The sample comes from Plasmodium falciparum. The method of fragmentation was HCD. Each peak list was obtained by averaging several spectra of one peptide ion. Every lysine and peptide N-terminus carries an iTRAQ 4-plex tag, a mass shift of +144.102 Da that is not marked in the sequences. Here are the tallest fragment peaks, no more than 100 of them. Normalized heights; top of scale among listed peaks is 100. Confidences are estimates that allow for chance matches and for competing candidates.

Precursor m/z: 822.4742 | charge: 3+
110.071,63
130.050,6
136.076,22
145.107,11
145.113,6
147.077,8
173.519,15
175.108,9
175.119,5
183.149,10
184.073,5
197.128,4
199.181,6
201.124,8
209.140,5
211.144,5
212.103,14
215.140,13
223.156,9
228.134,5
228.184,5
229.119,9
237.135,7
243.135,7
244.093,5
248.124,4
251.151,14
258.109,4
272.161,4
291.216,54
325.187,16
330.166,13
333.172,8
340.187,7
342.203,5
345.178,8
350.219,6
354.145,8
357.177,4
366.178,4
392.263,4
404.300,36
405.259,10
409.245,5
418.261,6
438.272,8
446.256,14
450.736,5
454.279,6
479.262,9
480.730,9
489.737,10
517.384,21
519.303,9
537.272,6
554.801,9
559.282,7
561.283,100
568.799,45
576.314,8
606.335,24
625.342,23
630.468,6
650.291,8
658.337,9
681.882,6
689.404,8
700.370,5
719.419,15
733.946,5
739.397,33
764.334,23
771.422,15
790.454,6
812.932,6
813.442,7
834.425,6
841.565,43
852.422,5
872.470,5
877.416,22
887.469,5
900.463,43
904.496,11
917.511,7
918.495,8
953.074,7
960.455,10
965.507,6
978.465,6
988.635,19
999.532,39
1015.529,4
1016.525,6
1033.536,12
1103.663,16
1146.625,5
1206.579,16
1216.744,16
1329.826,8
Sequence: GMLDPLEVHLLDFPNIIIK (prob. 99%)
Backbone bonds with an ion: 16 of 18
Peak identities:
561.283 b4
110.071 Imm-H
291.216 y1
568.799 b9(2+)
900.463 b7
841.565 y6
999.532 b8
404.300 y2
739.397 b12(2+)
625.342 b10(2+)
517.384 y3
988.635 y7
1103.663 y8
1216.744 y9
325.187 int(PNI)
771.422 b6
212.103 int(PN)
251.151 int(HL)
446.256 b3
215.140 int(LE-CO)
145.107 tag ion
183.149 int(PL-CO)
479.262 int(LEVH)
658.337 b5
229.119 int(LD)
223.156 int(HL-CO)
333.172 b2
1329.826 y10
689.404 int(PLEVHL)
438.272 int(PNII)
201.124 int(LD-CO)
576.314 int(PLEVH)
340.187 int(PLE)
813.442 b13(2+) isotope
243.135 int(LE)
953.074 y15(2+)
237.135 int(VH)
681.882 b11(2+)
350.219 int(VHL)
812.932 b13(2+)
418.261 a3
630.468 y4
211.144 int(PL)
209.140 int(VH-CO)
342.203 int(LEV)
733.946 y11(2+)
228.134 int(NI)
872.470 a7
366.178 int(EVH)